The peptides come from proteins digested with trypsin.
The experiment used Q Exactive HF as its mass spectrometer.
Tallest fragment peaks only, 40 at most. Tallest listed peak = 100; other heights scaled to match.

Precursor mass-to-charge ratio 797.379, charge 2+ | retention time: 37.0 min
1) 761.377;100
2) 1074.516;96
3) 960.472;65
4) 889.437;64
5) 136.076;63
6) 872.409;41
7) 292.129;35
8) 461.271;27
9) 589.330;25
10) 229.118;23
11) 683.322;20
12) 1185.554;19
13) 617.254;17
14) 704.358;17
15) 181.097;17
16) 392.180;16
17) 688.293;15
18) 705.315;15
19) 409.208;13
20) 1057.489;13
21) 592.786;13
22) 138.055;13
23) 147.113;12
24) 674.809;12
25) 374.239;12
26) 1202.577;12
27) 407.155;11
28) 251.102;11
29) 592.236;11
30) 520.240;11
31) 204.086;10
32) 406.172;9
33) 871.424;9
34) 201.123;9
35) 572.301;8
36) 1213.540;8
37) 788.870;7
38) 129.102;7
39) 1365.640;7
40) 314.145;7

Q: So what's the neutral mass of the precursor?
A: 1592.743 Da = 2 × (m/z − 1.00728).

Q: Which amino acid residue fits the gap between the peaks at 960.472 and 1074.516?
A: Gap of 114.044 observed, consistent with residue mass 114.043 for asparagine (N).

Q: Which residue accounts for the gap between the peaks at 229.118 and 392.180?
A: The peaks are 163.062 apart, matching tyrosine (Y) with residue mass 163.063.

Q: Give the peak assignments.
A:
- 761.38: y7
- 1074.52: y10
- 960.47: y9
- 889.44: y8
- 136.08: immonium Y
- 872.41: y8-NH3
- 292.13: int(YQ)
- 461.27: y4
- 589.33: y5
- 229.12: b2
- 683.32: y12++
- 1185.55: y11-NH3
- 617.25: b5-NH3
- 704.36: y6
- 392.18: b3
- 688.29: b6-NH3
- 705.32: b6
- 1057.49: y10-NH3
- 592.79: y11-H2O++
- 147.11: y1
- 674.81: y12-NH3++
- 374.24: y3
- 1202.58: y11
- 407.16: int(DYQ)
- 520.24: b4
- 406.17: int(YQN)
- 871.42: y8-H2O
- 201.12: a2
- 572.30: y5-NH3
- 788.87: parent-NH3++
- 129.10: y1-H2O
- 1365.64: y12
- 314.15: int(QNA)

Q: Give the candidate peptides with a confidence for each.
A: IDYQNAQGDQSNLK, confident